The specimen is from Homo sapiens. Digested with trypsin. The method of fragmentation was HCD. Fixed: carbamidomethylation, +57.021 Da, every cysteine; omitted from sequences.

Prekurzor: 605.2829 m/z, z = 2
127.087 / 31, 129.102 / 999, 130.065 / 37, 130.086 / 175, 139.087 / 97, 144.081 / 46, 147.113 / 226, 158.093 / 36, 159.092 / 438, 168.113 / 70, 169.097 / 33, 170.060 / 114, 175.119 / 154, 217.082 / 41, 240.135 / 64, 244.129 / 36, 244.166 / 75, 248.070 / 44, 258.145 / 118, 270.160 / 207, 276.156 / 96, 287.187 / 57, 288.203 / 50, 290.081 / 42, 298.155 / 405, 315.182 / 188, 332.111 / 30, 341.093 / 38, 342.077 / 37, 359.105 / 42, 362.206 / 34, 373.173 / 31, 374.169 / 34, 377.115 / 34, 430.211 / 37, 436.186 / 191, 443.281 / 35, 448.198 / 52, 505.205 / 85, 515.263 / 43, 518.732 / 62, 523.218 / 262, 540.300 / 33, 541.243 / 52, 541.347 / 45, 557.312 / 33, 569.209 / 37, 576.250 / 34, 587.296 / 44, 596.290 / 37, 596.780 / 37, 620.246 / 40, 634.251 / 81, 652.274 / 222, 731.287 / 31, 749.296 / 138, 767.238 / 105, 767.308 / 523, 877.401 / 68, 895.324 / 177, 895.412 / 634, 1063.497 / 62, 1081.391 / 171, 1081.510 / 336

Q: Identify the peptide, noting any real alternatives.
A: KWKDESCEK (prob. 99%)

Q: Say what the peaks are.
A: y1 147.113; y2 276.156; y3 436.186; y4 523.218; y7++ 448.198; y8++ 541.243; b2 315.182; b3 443.281; y1-H2O 129.102; y1-NH3 130.086; y2-H2O 258.145; y4-H2O 505.205; y5-H2O 634.251; b2-NH3 298.155; b4-H2O 540.300; a2 287.187; p-NH3++ 596.780; internal-DES 332.111; internal-ESC-H2O 359.105; internal-KDE 373.173; internal-ESC 377.115; internal-WKD 430.211; W immonium 159.092

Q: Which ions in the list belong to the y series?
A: y1, y2, y3, y4, y7 and y8.

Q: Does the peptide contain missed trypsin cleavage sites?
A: Missed cleavage count: 2; located after K1 and K3.